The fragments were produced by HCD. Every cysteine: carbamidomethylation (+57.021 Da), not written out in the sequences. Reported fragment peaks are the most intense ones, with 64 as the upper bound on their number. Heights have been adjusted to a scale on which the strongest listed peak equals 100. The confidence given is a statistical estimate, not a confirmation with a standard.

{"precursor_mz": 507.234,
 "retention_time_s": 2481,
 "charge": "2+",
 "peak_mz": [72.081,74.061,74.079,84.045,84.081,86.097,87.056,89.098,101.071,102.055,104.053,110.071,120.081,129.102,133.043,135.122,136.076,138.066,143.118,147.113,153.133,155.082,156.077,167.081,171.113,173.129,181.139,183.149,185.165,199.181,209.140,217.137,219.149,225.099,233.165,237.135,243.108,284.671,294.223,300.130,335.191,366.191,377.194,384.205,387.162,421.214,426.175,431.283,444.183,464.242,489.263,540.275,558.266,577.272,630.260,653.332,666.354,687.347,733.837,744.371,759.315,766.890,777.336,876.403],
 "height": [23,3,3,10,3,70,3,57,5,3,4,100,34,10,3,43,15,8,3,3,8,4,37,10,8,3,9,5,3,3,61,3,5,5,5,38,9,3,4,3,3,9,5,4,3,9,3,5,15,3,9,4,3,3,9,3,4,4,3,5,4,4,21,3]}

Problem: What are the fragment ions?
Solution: imm. H at 110.07, a2 at 209.14, b2 at 237.14, y1 at 156.08, imm. F at 120.08, imm. V at 72.08, y7 at 777.34, y5 at 444.18, b3-H2O at 366.19, y6 at 630.26, y2 at 243.11, y1-H2O at 138.07, y2-H2O at 225.10, y7-H2O at 759.32, b3 at 384.21, y4 at 387.16, y5-H2O at 426.18, y8 at 876.40, y3 at 300.13

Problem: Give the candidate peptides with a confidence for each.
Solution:
* HVFWGSGSH | confident

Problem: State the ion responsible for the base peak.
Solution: At m/z 110.071 the ion is imm. H, which denotes the immonium ion of histidine.

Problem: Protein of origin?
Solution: Transferrin receptor protein 1 (TFRC, P02786), residues 699 to 707.

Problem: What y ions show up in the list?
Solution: y1, y2, y3, y4, y5, y6, y7 and y8.